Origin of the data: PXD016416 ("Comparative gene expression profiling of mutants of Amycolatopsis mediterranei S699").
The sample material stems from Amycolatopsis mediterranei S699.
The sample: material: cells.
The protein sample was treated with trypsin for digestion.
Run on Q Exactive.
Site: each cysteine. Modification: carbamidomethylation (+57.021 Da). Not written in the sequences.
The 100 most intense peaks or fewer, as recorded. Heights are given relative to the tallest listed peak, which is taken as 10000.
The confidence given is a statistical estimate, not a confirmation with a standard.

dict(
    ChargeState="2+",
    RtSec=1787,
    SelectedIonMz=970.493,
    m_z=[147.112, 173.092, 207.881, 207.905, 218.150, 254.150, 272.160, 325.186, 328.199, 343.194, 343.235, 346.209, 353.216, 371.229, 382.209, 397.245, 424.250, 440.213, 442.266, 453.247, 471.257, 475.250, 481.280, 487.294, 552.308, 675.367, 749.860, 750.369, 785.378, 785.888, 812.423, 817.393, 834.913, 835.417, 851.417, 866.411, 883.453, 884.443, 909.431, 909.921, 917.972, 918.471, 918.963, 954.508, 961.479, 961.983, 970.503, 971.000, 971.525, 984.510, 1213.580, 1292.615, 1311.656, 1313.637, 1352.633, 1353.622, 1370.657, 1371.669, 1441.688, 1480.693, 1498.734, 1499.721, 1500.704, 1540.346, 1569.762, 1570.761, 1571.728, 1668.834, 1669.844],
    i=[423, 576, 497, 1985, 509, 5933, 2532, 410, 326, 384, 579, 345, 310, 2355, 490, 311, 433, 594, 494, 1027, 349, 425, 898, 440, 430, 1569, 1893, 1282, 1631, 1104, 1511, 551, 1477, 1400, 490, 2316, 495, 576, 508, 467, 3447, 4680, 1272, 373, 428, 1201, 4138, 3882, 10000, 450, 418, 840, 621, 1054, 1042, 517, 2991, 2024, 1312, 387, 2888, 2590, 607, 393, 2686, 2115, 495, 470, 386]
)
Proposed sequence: ATVVAGAGTNNTAHSLEQAK, almost certain, 99%
PTMs: none | Elemental formula: C80H134N26O30 | Calculated monoisotopic mass: 1938.9759 Da | Bonds covered: 16 of 19 | Source protein: 4-hydroxy-tetrahydrodipicolinate synthase (dapA, A0A9R0P2A3) | Location: 67-86 | Taxon: Amycolatopsis mediterranei | Residues whose order the peaks leave open: A1-T2, T9-N11
Interpreted peaks: y1 +K (147.112) | y2 +A (218.150) | y3 +Q (346.209) | y4 +E (475.250) | y6 +SL (675.367) | y7 +H (812.423) | y8 +A (883.453) | y9 +T (984.510) | y12 +TNN (1313.637) | y13 +G (1370.657) | y14 +A (1441.688) | y15 +G (1498.734) | y15++ (749.860) | y16 +A (1569.762) | y16++ (785.378) | y17 +V (1668.834) | y17++ (834.913) | y18++ +V (884.443) | b2 +AT (173.092) | b3 +V (272.160) | b4 +V (371.229) | b5 +A (442.266) | b15 (1352.633) | y3-H2O (328.199) | y15-H2O (1480.693) | b3-H2O (254.150) | b4-H2O (353.216) | b5-H2O (424.250) | b6-H2O (481.280) | b7-H2O (552.308) | a4 (343.235) | parent-H2O++ (961.479) | parent-NH3++ (961.983) | y17++ isotope (835.417) | y13 isotope (1371.669) | y16 isotope (1570.761) | y17 isotope (1669.844)